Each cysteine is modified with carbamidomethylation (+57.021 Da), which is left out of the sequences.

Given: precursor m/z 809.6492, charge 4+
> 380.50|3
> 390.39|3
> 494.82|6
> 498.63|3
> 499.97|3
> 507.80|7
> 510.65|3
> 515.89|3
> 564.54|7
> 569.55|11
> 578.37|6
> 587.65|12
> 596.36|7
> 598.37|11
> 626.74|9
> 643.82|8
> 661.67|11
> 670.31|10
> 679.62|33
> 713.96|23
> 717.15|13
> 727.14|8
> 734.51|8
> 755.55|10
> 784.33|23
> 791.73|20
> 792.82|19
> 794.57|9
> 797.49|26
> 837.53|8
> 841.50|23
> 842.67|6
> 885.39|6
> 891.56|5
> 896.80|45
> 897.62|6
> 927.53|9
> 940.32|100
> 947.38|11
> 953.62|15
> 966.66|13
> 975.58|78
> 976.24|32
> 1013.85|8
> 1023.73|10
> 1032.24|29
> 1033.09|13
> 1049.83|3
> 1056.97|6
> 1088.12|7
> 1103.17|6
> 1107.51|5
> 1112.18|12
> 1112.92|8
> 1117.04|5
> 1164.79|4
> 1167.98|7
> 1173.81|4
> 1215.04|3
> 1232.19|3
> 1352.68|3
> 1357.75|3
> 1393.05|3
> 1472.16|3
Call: LHEPYASSQCIASPNFGTVSGLKPASM[+15.9949]LEK
Reliability: 90%
Also possible: none
Precursor mass error: -0.4 ppm | Intensity explained: 43% | Backbone bonds with an ion: 6 of 29 | Protein: Centriolar coiled-coil protein of 110 kDa (CCP110, O43303) | Protein positions: 504-533 | Organism: Homo sapiens | Measured neutral mass: 3234.568 Da | Order not shown by the fragments: L1-S8, P14-K30
Peak identities:
896.80 y17²⁺
598.37 y17³⁺
940.32 y18²⁺
975.58 y19²⁺
1032.24 y20²⁺
1112.18 y21²⁺
885.39 b8
587.65 b10²⁺
643.82 b11²⁺
1357.75 b12
679.62 b12²⁺
966.66 y19-H2O²⁺

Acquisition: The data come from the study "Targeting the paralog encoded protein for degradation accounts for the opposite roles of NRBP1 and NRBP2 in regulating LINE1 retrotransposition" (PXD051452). The analysed material came from Homo sapiens. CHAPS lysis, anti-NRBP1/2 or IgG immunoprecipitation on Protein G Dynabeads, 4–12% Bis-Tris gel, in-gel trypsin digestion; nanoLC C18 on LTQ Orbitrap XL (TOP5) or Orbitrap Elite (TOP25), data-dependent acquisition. Conditions of this sample: strain: MCF-7; material: cells; extract: immunoprecipitate, in-gel trypsin digest. Digest: trypsin. Expect fragment mass errors of up to 0.5 m/z.